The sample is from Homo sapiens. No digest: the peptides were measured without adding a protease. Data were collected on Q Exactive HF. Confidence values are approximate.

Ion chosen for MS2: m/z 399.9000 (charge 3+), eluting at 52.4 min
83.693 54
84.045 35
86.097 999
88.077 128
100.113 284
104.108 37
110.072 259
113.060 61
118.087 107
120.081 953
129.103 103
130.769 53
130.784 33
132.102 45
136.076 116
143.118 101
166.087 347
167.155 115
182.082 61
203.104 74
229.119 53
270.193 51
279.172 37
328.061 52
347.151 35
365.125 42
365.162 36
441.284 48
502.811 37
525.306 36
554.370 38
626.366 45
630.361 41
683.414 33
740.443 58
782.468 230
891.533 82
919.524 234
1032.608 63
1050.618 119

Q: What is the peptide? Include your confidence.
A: {"RIINERHLF": "99%"}

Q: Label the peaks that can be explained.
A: immonium E-H2O 84.045, immonium L/I 86.097, immonium H 110.072, immonium F 120.081, y1 166.087, b2 270.193, y2 279.172, b5 626.366, b6 782.468, a7 891.533, b7 919.524, b8 1032.608

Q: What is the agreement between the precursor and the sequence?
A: With a calculated m/z of 399.8999, the error comes to +0.3 ppm.

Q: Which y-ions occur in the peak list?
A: y1 and y2.